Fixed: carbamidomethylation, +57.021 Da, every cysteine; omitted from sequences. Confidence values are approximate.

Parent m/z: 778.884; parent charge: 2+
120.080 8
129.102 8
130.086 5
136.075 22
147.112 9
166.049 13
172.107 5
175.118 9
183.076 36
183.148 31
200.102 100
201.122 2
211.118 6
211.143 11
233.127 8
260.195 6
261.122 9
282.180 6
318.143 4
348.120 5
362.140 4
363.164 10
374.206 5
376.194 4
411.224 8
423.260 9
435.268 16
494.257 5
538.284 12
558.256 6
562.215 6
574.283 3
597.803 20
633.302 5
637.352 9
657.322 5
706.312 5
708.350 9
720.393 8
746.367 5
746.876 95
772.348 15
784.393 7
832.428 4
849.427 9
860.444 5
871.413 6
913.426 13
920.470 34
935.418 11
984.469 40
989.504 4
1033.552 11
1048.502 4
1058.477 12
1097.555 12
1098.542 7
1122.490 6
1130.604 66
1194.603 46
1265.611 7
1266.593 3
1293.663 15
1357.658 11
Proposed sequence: AQYPIAEM[+15.9949]VDYLK
P(correct): 99%
Alternative assignments: none in contention
Modified residues: oxidation on M8
Intensity explained: 69%
Bonds covered: 11 of 12
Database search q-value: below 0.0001
Protein match: proton-translocating NAD(P)(+) transhydrogenase (MEDL_67650, A0A8S3VGK0)
Location: 239-251
Order not fixed by the main ion series: A1-Q2
Ion assignments: 129.10 y1-H2O, 130.09 y1-NH3, 136.08 Y immonium, 147.11 y1, 172.11 a2, 183.08 b2-NH3, 183.15 int PI-CO, 200.10 b2, 211.14 int PI, 233.13 int YP-CO, 260.20 y2, 261.12 int YP, 282.18 int PIA, 348.12 int AEM[+15.9949], 363.16 b3, 374.21 int YPI, 411.22 int PIAE, 423.26 y3, 538.28 y4, 558.26 int PIAEM[+15.9949], 597.80 y10++, 637.35 y5, 657.32 int PIAEM[+15.9949]V, 720.39 y6-CH4SO, 784.39 y6, 849.43 y7-CH4SO, 913.43 y7, 920.47 y8-CH4SO, 984.47 y8, 1033.55 y9-CH4SO, 1097.56 y9, 1130.60 y10-CH4SO, 1194.60 y10, 1293.66 y11-CH4SO, 1357.66 y11

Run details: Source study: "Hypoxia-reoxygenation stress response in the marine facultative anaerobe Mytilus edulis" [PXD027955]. The sample was taken from Mytilus edulis. The proteins were cleaved with trypsin. Measurements were performed with Q Exactive as the instrument.